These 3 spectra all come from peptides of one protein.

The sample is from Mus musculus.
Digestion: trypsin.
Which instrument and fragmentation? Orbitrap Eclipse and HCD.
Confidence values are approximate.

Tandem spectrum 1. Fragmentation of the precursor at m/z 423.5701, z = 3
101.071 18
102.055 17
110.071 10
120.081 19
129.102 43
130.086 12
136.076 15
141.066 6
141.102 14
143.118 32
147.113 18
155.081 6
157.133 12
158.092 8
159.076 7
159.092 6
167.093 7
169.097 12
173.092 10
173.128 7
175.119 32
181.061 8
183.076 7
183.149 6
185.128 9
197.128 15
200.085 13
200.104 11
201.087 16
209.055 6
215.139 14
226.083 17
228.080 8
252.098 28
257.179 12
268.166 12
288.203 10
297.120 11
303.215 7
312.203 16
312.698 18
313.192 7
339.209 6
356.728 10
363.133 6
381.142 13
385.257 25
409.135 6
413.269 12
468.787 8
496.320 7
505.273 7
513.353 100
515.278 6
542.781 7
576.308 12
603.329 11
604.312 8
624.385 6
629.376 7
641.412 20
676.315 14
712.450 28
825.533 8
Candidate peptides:
* ENAELAQPLRK (firm, 99%)
Assignments:
mz,ion
147.11,y1
303.22,y2
513.35,y4
257.18,y4++
641.41,y5
712.45,y6
356.73,y6++
825.53,y7
413.27,y7++
129.10,y1-H2O
130.09,y1-NH3
624.39,y5-NH3
312.70,y5-NH3++
468.79,y8-H2O++
226.08,b2-H2O
297.12,b3-H2O
102.06,a1
101.07,imm(Q)

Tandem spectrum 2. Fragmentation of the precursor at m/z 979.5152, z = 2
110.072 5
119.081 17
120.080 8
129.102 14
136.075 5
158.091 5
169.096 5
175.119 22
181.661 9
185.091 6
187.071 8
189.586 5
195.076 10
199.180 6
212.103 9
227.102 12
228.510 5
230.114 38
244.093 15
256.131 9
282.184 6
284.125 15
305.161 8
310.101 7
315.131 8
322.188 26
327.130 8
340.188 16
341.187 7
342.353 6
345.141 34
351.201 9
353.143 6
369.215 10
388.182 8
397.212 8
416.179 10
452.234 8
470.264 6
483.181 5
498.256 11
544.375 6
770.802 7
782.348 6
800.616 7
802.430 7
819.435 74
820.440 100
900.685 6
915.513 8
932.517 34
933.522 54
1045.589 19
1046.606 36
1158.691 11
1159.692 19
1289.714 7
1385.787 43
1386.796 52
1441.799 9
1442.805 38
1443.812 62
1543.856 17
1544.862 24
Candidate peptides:
* TQDATGPELILPASIEFR (firm, 99%)
Assignments:
mz,ion
175.12,y1
322.19,y2
819.44,y7
932.52,y8
1045.59,y9
1158.69,y10
1441.80,y13
230.11,b2
345.14,b3
416.18,b4
158.09,y1-NH3
305.16,y2-NH3
212.10,b2-H2O
327.13,b3-H2O
388.18,a4
256.13,internal TGP
282.18,internal LPA
284.13,internal GPE
315.13,internal QDA
340.19,internal PEL
369.22,internal LPAS
498.26,internal PASIE
120.08,imm(F)

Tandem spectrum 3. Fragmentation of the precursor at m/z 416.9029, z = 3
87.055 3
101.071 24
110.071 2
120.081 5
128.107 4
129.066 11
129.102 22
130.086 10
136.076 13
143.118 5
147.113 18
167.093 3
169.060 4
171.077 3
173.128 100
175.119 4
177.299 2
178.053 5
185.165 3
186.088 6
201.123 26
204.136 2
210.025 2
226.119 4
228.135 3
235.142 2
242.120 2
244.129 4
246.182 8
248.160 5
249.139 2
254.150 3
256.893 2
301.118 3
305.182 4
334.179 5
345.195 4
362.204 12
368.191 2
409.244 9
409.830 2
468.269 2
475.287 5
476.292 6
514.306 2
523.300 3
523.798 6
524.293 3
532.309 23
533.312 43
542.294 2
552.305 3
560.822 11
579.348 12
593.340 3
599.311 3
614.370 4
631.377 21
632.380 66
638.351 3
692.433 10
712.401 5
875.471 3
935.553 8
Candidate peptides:
* GAGQDKLGIYVK (firm, 99%)
Assignments:
mz,ion
147.11,y1
246.18,y2
409.24,y3
579.35,y5
692.43,y6
935.55,y8
532.31,y9++
560.82,y10++
129.07,b2
186.09,b3
129.10,y1-H2O
130.09,y1-NH3
523.30,y9-H2O++
523.80,y9-NH3++
552.31,y10-NH3++
101.07,a2
334.18,internal GIY
136.08,imm(Y)
Likely also present: SLVGLGGTK/2 at m/z 416.25, with b2 201.12, y2 248.16, y3 305.18, y4 362.20, y5 475.29, y7 631.38

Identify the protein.
Afadin (Afdn, Q9QZQ1).